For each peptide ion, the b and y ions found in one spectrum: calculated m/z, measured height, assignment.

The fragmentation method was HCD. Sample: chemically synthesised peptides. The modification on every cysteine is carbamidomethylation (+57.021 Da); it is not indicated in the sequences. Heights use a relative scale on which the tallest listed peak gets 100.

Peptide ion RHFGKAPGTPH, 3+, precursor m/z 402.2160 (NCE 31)
m/z=156.08 relInt=52 id=y1
m/z=221.12 relInt=3 id=b3++
m/z=249.63 relInt=4 id=b4++
m/z=253.13 relInt=89 id=y2
m/z=254.63 relInt=100 id=y5++
m/z=290.15 relInt=4 id=y6++
m/z=294.17 relInt=20 id=b2
m/z=313.68 relInt=38 id=b5++
m/z=349.20 relInt=85 id=b6++
m/z=354.18 relInt=6 id=y3
m/z=397.72 relInt=3 id=b7++
m/z=411.20 relInt=18 id=y4
m/z=441.24 relInt=18 id=b3
m/z=476.76 relInt=7 id=b9++
m/z=498.26 relInt=35 id=b4
m/z=508.25 relInt=54 id=y5
m/z=525.29 relInt=4 id=b10++
m/z=579.29 relInt=10 id=y6
m/z=626.35 relInt=24 id=b5
m/z=697.39 relInt=17 id=b6

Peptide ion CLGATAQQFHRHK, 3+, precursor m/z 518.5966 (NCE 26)
m/z=147.11 relInt=3 id=y1
m/z=274.12 relInt=10 id=b2
m/z=331.14 relInt=2 id=b3
m/z=440.27 relInt=2 id=y3
m/z=526.28 relInt=4 id=y8++
m/z=576.80 relInt=14 id=y9++
m/z=612.32 relInt=8 id=y10++
m/z=640.83 relInt=100 id=y11++
m/z=697.38 relInt=7 id=y12++

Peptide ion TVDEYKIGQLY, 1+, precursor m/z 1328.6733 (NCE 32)
m/z=182.08 relInt=1 id=y1
m/z=201.12 relInt=14 id=b2
m/z=295.17 relInt=3 id=y2
m/z=316.15 relInt=26 id=b3
m/z=445.19 relInt=75 id=b4
m/z=593.33 relInt=2 id=y5
m/z=608.26 relInt=41 id=b5
m/z=721.42 relInt=38 id=y6
m/z=736.35 relInt=20 id=b6
m/z=849.44 relInt=100 id=b7
m/z=884.49 relInt=11 id=y7
m/z=906.46 relInt=26 id=b8
m/z=1013.53 relInt=5 id=y8
m/z=1034.52 relInt=22 id=b9
m/z=1128.56 relInt=3 id=y9
m/z=1147.60 relInt=12 id=b10

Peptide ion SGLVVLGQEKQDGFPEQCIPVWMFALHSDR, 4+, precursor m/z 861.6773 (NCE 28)
m/z=145.06 relInt=2 id=b2
m/z=175.12 relInt=25 id=y1
m/z=257.62 relInt=4 id=y4++
m/z=258.14 relInt=87 id=b3
m/z=290.15 relInt=7 id=y2
m/z=357.21 relInt=64 id=b4
m/z=377.18 relInt=17 id=y3
m/z=423.22 relInt=7 id=y7++
m/z=456.28 relInt=35 id=b5
m/z=488.74 relInt=7 id=y8++
m/z=514.24 relInt=38 id=y4
m/z=569.37 relInt=10 id=b6
m/z=581.78 relInt=11 id=y9++
m/z=627.32 relInt=19 id=y5
m/z=662.65 relInt=27 id=y16+++
m/z=679.84 relInt=48 id=y11++
m/z=698.36 relInt=27 id=y6
m/z=736.38 relInt=10 id=y12++
m/z=816.39 relInt=10 id=y13++
m/z=842.93 relInt=4 id=b16++
m/z=845.43 relInt=41 id=y7
m/z=854.41 relInt=3 id=y21+++
m/z=880.42 relInt=6 id=y14++
m/z=976.47 relInt=36 id=y8
m/z=986.98 relInt=5 id=b18++
m/z=993.47 relInt=40 id=y16++
m/z=1043.52 relInt=5 id=b19++
m/z=1119.56 relInt=4 id=y29+++
m/z=1141.58 relInt=7 id=b21++
m/z=1162.55 relInt=29 id=y9
m/z=1261.61 relInt=6 id=y10
m/z=1311.69 relInt=8 id=b13
m/z=1358.67 relInt=100 id=y11
m/z=1458.76 relInt=12 id=b14
m/z=1471.75 relInt=7 id=y12
m/z=1631.78 relInt=5 id=y13

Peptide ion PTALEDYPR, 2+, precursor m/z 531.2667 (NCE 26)
m/z=199.11 relInt=35 id=b2
m/z=270.14 relInt=24 id=b3
m/z=272.17 relInt=7 id=y2
m/z=383.23 relInt=13 id=b4
m/z=435.24 relInt=30 id=y3
m/z=482.74 relInt=4 id=y8++
m/z=512.27 relInt=4 id=b5
m/z=550.26 relInt=16 id=y4
m/z=627.30 relInt=14 id=b6
m/z=679.30 relInt=44 id=y5
m/z=792.39 relInt=41 id=y6
m/z=863.43 relInt=100 id=y7
m/z=964.47 relInt=60 id=y8

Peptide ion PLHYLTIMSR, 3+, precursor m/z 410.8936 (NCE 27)
m/z=175.12 relInt=19 id=y1
m/z=197.10 relInt=2 id=y3++
m/z=211.14 relInt=2 id=b2
m/z=253.64 relInt=6 id=y4++
m/z=256.14 relInt=6 id=b4++
m/z=262.15 relInt=26 id=y2
m/z=312.68 relInt=8 id=b5++
m/z=348.20 relInt=29 id=b3
m/z=363.20 relInt=10 id=b6++
m/z=393.19 relInt=100 id=y3
m/z=506.28 relInt=53 id=y4
m/z=511.27 relInt=34 id=b4
m/z=607.32 relInt=66 id=y5
m/z=624.35 relInt=13 id=b5
m/z=720.41 relInt=9 id=y6
m/z=725.40 relInt=19 id=b6
m/z=883.47 relInt=2 id=y7

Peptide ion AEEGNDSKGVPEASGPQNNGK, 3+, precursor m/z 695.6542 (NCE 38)
m/z=147.11 relInt=11 id=y1
m/z=201.09 relInt=100 id=b2
m/z=204.13 relInt=23 id=y2
m/z=318.18 relInt=26 id=y3
m/z=329.17 relInt=34 id=y6++
m/z=432.22 relInt=40 id=y4
m/z=549.76 relInt=32 id=y11++
m/z=657.33 relInt=59 id=y6
m/z=714.35 relInt=67 id=y7
m/z=801.38 relInt=73 id=y8
m/z=872.42 relInt=63 id=y9
m/z=888.37 relInt=39 id=b9
m/z=987.44 relInt=40 id=b10
m/z=1001.46 relInt=30 id=y10
m/z=1098.52 relInt=93 id=y11
m/z=1254.61 relInt=13 id=y13

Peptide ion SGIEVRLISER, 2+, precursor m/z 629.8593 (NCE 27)
m/z=175.12 relInt=75 id=y1
m/z=258.14 relInt=12 id=b3
m/z=304.16 relInt=3 id=y2
m/z=387.19 relInt=15 id=b4
m/z=391.19 relInt=16 id=y3
m/z=436.77 relInt=100 id=y7++
m/z=486.26 relInt=3 id=b5
m/z=504.28 relInt=10 id=y4
m/z=557.83 relInt=2 id=y9++
m/z=617.36 relInt=17 id=y5
m/z=642.36 relInt=12 id=b6
m/z=868.53 relInt=21 id=b8
m/z=955.56 relInt=3 id=b9
m/z=1084.60 relInt=63 id=b10

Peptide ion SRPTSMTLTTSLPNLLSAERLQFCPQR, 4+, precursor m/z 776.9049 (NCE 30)
m/z=175.12 relInt=9 id=y1
m/z=244.14 relInt=2 id=b2
m/z=381.18 relInt=3 id=b7++
m/z=400.23 relInt=1 id=y3
m/z=437.73 relInt=3 id=b8++
m/z=488.25 relInt=10 id=b9++
m/z=529.27 relInt=3 id=b5
m/z=552.79 relInt=2 id=y8++
m/z=582.29 relInt=1 id=b11++
m/z=610.32 relInt=6 id=y15+++
m/z=648.02 relInt=1 id=y16+++
m/z=652.83 relInt=3 id=y10++
m/z=660.31 relInt=4 id=b6
m/z=687.36 relInt=1 id=b13++
m/z=696.35 relInt=13 id=y11++
m/z=707.33 relInt=1 id=y5
m/z=752.89 relInt=12 id=y12++
m/z=761.36 relInt=10 id=b7
m/z=800.92 relInt=1 id=b15++
m/z=809.43 relInt=9 id=y13++
m/z=866.45 relInt=9 id=y14++
m/z=874.45 relInt=12 id=b8
m/z=900.98 relInt=1 id=b17++
m/z=914.98 relInt=100 id=y15++
m/z=936.50 relInt=3 id=b18++
m/z=948.47 relInt=1 id=y7
m/z=971.52 relInt=8 id=y16++
m/z=975.49 relInt=4 id=b9
m/z=977.50 relInt=1 id=b26+++
m/z=1006.53 relInt=3 id=y26+++
m/z=1015.04 relInt=14 id=y17++
m/z=1065.56 relInt=9 id=y18++
m/z=1076.54 relInt=2 id=b10
m/z=1116.08 relInt=6 id=y19++
m/z=1163.57 relInt=3 id=b11
m/z=1172.63 relInt=1 id=y20++
m/z=1276.66 relInt=4 id=b12

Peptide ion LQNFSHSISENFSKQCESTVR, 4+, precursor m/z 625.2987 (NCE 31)
m/z=175.12 relInt=33 id=y1
m/z=242.15 relInt=73 id=b2
m/z=274.19 relInt=7 id=y2
m/z=356.19 relInt=9 id=b3
m/z=364.18 relInt=4 id=b6++
m/z=375.24 relInt=7 id=y3
m/z=376.17 relInt=6 id=y6++
m/z=407.70 relInt=8 id=b7++
m/z=440.20 relInt=7 id=y7++
m/z=462.27 relInt=25 id=y4
m/z=503.26 relInt=7 id=b4
m/z=504.25 relInt=15 id=y8++
m/z=507.75 relInt=4 id=b9++
m/z=547.77 relInt=29 id=y9++
m/z=572.28 relInt=7 id=b10++
m/z=590.29 relInt=13 id=b5
m/z=591.31 relInt=22 id=y5
m/z=621.30 relInt=34 id=y10++
m/z=636.97 relInt=22 id=y16+++
m/z=665.98 relInt=21 id=y17+++
m/z=678.32 relInt=33 id=y11++
m/z=715.00 relInt=11 id=y18+++
m/z=727.35 relInt=5 id=b6
m/z=742.34 relInt=10 id=b19+++
m/z=742.84 relInt=13 id=y12++
m/z=751.34 relInt=45 id=y6
m/z=753.01 relInt=100 id=y19+++
m/z=786.36 relInt=56 id=y13++
m/z=795.70 relInt=14 id=y20+++
m/z=814.38 relInt=11 id=b7
m/z=842.90 relInt=20 id=y14++
m/z=879.40 relInt=51 id=y7
m/z=886.42 relInt=38 id=y15++
m/z=954.95 relInt=20 id=y16++
m/z=998.46 relInt=18 id=y17++
m/z=1007.49 relInt=12 id=y8
m/z=1072.00 relInt=7 id=y18++
m/z=1094.53 relInt=13 id=y9

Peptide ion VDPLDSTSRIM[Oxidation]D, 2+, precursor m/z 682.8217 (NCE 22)
m/z=215.10 relInt=3 id=b2
m/z=281.08 relInt=5 id=y2
m/z=312.16 relInt=2 id=b3
m/z=394.16 relInt=2 id=y3
m/z=425.24 relInt=2 id=b4
m/z=540.27 relInt=2 id=b5
m/z=542.79 relInt=1 id=b10++
m/z=550.27 relInt=1 id=y4
m/z=575.77 relInt=100 id=y10++
m/z=616.30 relInt=5 id=b11++
m/z=627.30 relInt=1 id=b6
m/z=633.29 relInt=6 id=y11++
m/z=637.30 relInt=3 id=y5
m/z=728.35 relInt=1 id=b7
m/z=738.35 relInt=2 id=y6
m/z=815.38 relInt=1 id=b8
m/z=825.38 relInt=5 id=y7
m/z=940.40 relInt=7 id=y8
m/z=971.48 relInt=2 id=b9
m/z=1053.49 relInt=1 id=y9
m/z=1084.56 relInt=3 id=b10
m/z=1150.54 relInt=4 id=y10
m/z=1265.57 relInt=1 id=y11

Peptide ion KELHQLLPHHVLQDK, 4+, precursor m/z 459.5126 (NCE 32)
m/z=147.11 relInt=55 id=y1
m/z=254.65 relInt=18 id=b4++
m/z=258.14 relInt=6 id=b2
m/z=262.14 relInt=34 id=y2
m/z=318.68 relInt=28 id=b5++
m/z=325.18 relInt=5 id=y8+++
m/z=370.21 relInt=100 id=y6++
m/z=375.22 relInt=19 id=b6++
m/z=390.20 relInt=16 id=y3
m/z=411.90 relInt=11 id=b10+++
m/z=431.76 relInt=13 id=b7++
m/z=438.74 relInt=33 id=y7++
m/z=443.25 relInt=3 id=y11+++
m/z=480.29 relInt=11 id=b8++
m/z=487.26 relInt=91 id=y8++
m/z=488.94 relInt=21 id=y12+++
m/z=503.28 relInt=64 id=y4
m/z=508.29 relInt=35 id=b4
m/z=525.30 relInt=16 id=b13+++
m/z=526.64 relInt=8 id=y13+++
m/z=543.81 relInt=19 id=y9++
m/z=548.82 relInt=24 id=b9++
m/z=563.65 relInt=27 id=b14+++
m/z=569.65 relInt=10 id=y14+++
m/z=600.35 relInt=20 id=y10++
m/z=602.35 relInt=65 id=y5
m/z=617.35 relInt=10 id=b10++
m/z=636.35 relInt=12 id=b5
m/z=664.38 relInt=8 id=y11++
m/z=666.88 relInt=4 id=b11++
m/z=723.42 relInt=8 id=b12++
m/z=732.91 relInt=4 id=y12++
m/z=739.41 relInt=47 id=y6
m/z=749.43 relInt=9 id=b6
m/z=862.51 relInt=12 id=b7
m/z=876.47 relInt=10 id=y7
m/z=959.57 relInt=4 id=b8
m/z=973.52 relInt=18 id=y8

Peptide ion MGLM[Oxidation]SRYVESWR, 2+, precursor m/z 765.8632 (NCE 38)
m/z=175.12 relInt=100 id=y1
m/z=189.07 relInt=33 id=b2
m/z=302.15 relInt=24 id=b3
m/z=361.20 relInt=18 id=y2
m/z=448.23 relInt=51 id=y3
m/z=498.26 relInt=17 id=y7++
m/z=541.77 relInt=17 id=y8++
m/z=577.27 relInt=19 id=y4
m/z=676.34 relInt=23 id=y5
m/z=692.32 relInt=5 id=b6
m/z=700.34 relInt=3 id=y11++
m/z=839.40 relInt=36 id=y6
m/z=1083.50 relInt=6 id=b9
m/z=1356.61 relInt=3 id=b11

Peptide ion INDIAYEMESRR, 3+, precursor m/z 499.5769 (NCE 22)
m/z=228.13 relInt=11 id=b2
m/z=339.67 relInt=2 id=y5++
m/z=343.16 relInt=7 id=b3
m/z=404.19 relInt=1 id=y6++
m/z=456.25 relInt=1 id=b4
m/z=485.72 relInt=9 id=y7++
m/z=521.24 relInt=43 id=y8++
m/z=577.78 relInt=17 id=y9++
m/z=635.30 relInt=85 id=y10++
m/z=692.32 relInt=100 id=y11++